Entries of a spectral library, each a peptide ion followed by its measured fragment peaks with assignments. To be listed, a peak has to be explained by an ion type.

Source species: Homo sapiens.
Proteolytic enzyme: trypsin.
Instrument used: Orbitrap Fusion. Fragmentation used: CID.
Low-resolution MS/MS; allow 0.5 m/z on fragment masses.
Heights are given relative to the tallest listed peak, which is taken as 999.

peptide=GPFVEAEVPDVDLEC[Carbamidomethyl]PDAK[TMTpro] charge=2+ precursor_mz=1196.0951
1562.81:999 y11,
1563.78:267 y11 M+1,
829.47:253 b8,
1251.68:121 y8,
734.49:88 y4,
811.45:87 b8-H2O,
1661.85:83 y12,
894.50:80 y5,
1140.64:74 b11,
1136.67:68 y7,
730.36:64 b7,
1657.83:49 b15,
1497.78:48 b14,
522.40:36 y2,
830.42:35 b8 M+1,
1790.89:34 y13,
712.35:34 b7-H2O,
801.42:31 a8,
1862.00:25 y14,
512.25:25 b5-H2O,
1662.83:24 y12 M+1,
1255.63:22 b12,
1041.51:21 b10,
1869.84:21 b17,
601.37:21 b6,
1368.79:20 b13,
530.27:20 b5,
1252.58:18 y8 M+1,
451.35:15 y1,
1137.71:14 y7 M+1,
812.44:13 b8-H2O M+1,
1141.59:13 b11 M+1,
895.51:13 y5 M+1,
1940.87:12 b18,
713.33:11 b7-H2O M+1,
1498.72:11 b14 M+1,
1658.86:10 b15 M+1
Conf.: confident, 99%

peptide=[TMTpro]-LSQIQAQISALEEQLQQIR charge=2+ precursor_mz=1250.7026
1314.71:999 y11,
1626.83:770 y14,
1754.84:647 y15,
1043.61:618 y8,
874.41:613 b5,
1073.65:607 b7,
1186.67:591 b8,
1555.85:548 y13,
1457.73:473 b11,
746.43:460 b4,
1427.82:453 y12,
1156.67:452 y9,
945.60:433 b6,
1227.66:414 y10,
785.43:410 y6,
633.40:349 b3,
1326.72:332 b10-H2O,
1586.86:303 b12,
1315.67:288 y11 M+1,
1627.79:288 y14 M+1,
1428.81:269 y12 M+1,
1867.92:265 y16,
1344.74:224 b10,
1755.89:222 y15 M+1,
1273.67:205 b9,
1241.68:200 parent-H2O++,
1042.25:199 y18++,
544.23:196 y4,
1187.71:193 b8 M+1,
1539.79:181 y13-NH3 M+1,
914.44:170 y7,
1538.88:162 y13-NH3
Conf.: confident, 99%